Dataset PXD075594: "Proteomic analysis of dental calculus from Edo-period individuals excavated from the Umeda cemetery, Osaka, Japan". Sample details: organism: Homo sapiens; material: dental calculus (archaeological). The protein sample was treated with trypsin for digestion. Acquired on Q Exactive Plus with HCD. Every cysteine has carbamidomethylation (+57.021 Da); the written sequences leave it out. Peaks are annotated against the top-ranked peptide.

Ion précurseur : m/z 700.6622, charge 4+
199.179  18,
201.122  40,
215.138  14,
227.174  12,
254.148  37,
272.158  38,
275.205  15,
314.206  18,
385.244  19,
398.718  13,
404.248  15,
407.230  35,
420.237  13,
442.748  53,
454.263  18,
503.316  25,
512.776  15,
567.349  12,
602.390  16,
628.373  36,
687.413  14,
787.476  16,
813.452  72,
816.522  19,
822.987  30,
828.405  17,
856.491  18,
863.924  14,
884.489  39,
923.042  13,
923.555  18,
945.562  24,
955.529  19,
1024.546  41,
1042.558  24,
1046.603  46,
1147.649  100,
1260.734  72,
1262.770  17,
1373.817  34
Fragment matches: 275.205: y2; 404.248: y3; 503.316: y4; 945.562: y8; 1046.603: y9; 1147.649: y10; 1260.734: y11; 1373.817: y12; 687.413: y12^2; 787.476: y14^2; 822.987: y15^2; 923.042: y17^2; 201.122: b2; 628.373: b6; 813.452: b8; 407.230: b8^2; 884.489: b9; 442.748: b9^2; 955.529: b10; 1042.558: b11; 398.718: b8-NH3^2; 1024.546: b11-H2O; 512.776: b11-H2O^2; 856.491: a9; 199.179: internal-LL-CO; 215.138: internal-LT; 227.174: internal-LL; 254.148: internal-SAL-H2O; 272.158: internal-SAL; 314.206: internal-SLL; 385.244: internal-IASL
Candidate: VTRSALANAASIASLLLTTETLVVEKK - 0.99
PTMs: none; Monoisotopic mass: 2798.6117 Da; Mass error: +2.8 ppm; Share of listed intensity explained: 87%